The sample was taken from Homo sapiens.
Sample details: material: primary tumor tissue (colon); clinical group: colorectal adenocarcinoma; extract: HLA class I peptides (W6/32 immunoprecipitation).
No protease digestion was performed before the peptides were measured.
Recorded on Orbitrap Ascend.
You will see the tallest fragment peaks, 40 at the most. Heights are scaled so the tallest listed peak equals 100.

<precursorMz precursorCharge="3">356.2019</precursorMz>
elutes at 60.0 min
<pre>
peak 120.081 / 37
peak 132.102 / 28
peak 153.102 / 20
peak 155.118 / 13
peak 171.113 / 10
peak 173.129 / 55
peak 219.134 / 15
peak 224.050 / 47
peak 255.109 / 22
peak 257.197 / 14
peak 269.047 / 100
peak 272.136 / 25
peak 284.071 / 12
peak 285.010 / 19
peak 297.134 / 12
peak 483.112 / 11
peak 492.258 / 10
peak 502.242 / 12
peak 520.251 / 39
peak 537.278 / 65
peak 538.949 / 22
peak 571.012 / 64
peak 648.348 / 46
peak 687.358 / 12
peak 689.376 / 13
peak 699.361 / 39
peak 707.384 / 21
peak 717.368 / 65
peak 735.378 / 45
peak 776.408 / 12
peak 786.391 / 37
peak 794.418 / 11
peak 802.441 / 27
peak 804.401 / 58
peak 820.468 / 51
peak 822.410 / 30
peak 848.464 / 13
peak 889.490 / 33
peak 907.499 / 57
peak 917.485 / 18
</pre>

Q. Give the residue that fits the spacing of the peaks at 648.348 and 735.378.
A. Delta = 87.030; match: serine (S) (residue mass 87.032).

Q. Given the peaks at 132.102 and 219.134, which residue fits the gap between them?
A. The two peaks differ by 87.032; this matches serine (S), residue mass 87.032.

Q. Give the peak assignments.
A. y1 +I = 132.102 | y2 +S = 219.134 | b2 +DR = 272.136 | b4 +FT = 520.251 | b5 +K = 648.348 | b6 +S = 735.378 | b7 +I = 848.464 | b2-NH3 = 255.109 | b4-H2O = 502.242 | b6-H2O = 717.368 | b8-H2O = 917.485 | a4 = 492.258 | a6 = 707.384 | a7 = 820.468 | imm F = 120.081

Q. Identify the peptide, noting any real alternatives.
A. DRFTKSISI [0.99]

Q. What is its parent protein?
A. Lanosterol synthase (LSS, P48449), residues 327 to 335.

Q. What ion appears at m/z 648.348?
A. The signal at m/z 648.348 corresponds to b5, namely the first 5 residues (DRFTK), charge 1+.

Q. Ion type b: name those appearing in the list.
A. b2, b4, b5, b6 and b7.

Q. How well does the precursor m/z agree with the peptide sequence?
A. Using the theoretical m/z of 356.2012, one obtains an error of +1.9 ppm.